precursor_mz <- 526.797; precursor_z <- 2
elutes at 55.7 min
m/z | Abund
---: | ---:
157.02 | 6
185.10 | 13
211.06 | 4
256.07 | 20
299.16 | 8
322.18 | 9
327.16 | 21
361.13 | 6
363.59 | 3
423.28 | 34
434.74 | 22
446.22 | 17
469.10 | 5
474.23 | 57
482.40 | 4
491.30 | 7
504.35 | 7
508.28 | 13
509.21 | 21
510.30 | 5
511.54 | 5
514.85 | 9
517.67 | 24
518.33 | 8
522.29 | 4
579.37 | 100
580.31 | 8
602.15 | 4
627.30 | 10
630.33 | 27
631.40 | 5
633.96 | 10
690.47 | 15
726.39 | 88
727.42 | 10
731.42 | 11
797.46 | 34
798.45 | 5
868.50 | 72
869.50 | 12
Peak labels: {"b2": 185.10, "b3": 256.07, "a4": 299.16, "y2": 322.18, "b4": 327.16, "y3": 423.28, "y8^2": 434.74, "b5": 474.23, "y9-H2O^2": 482.40, "y9^2": 491.30, "y4-H2O": 504.35, "precursor-H2O^2": 517.67, "y4": 522.29, "y5": 579.37, "y5 iso1": 580.31, "b7": 630.33, "b7 iso1": 631.40, "y6": 726.39, "y6 iso1": 727.42, "b8": 731.42, "y7": 797.46, "y7 iso1": 798.45, "y8": 868.50, "y8 iso1": 869.50}
Interpretation: ALAAFGVTFR - 99%
Theoretical neutral mass: 1051.5815 Da | Bond coverage: 8 of 9 | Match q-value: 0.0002

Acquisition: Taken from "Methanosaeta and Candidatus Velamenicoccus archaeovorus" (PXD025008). The digest was prepared with trypsin. MS instrument: LTQ Orbitrap Velos | fragmentation: CID. Fragment tolerance: 0.5 m/z.